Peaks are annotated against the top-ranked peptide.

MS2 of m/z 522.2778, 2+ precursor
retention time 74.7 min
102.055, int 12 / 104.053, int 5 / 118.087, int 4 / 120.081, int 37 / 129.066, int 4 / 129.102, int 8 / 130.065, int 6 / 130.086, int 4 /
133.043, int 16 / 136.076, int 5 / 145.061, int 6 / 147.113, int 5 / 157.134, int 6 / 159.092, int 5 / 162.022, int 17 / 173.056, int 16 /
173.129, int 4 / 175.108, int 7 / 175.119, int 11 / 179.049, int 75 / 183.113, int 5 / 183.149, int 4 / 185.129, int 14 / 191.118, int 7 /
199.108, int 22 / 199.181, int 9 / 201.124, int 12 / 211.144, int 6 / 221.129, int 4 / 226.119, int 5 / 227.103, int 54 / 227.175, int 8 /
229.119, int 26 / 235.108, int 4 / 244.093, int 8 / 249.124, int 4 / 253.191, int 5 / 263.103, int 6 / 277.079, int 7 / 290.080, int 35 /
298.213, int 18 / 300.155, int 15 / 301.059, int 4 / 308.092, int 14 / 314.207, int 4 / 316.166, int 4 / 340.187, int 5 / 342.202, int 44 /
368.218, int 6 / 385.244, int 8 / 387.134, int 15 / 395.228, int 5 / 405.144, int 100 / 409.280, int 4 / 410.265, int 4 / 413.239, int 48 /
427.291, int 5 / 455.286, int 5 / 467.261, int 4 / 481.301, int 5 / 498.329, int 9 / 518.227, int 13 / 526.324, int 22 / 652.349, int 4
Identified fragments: 179.049 y1 +C(cam); 308.092 y2 +E; 405.144 y3 +P; 518.227 y4 +L; 229.119 b2 +LD; 342.202 b3 +L; 455.286 b4 +I; 526.324 b5 +A; 290.080 y2-H2O; 387.134 y3-H2O; 201.124 a2; 314.207 a3; 427.291 a4; 498.329 a5; 157.134 int. IA-CO; 183.149 int. LP-CO; 185.129 int. IA; 199.108 int. PE-CO; 199.181 int. LI-CO; 211.144 int. LP; 227.103 int. PE; 227.175 int. LI; 298.213 int. LIA; 340.187 int. LPE; 413.239 int. DLIA; 102.055 imm. E; 133.043 imm. C(cam)
Hits:
1. LDLIALPEC(cam), probability 0.99
Mods: carbamidomethylation on C9
Molecular formula: C46H78N10O15S
Precursor mass error: +4.0 ppm
Intensity explained: 70%
Backbone bonds with an ion: 7 of 8
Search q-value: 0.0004
Protein: Aminopeptidase (LOC116303099, A0A6P8IPN2)
Measured neutral mass: 1042.541 Da
Peptide ends: one end was not made by the enzyme
Residues the ladder does not order: L1-D2

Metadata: Species: Actinia fragacea. Digestion protease: trypsin. Run on Q Exactive HF, fragmented with HCD.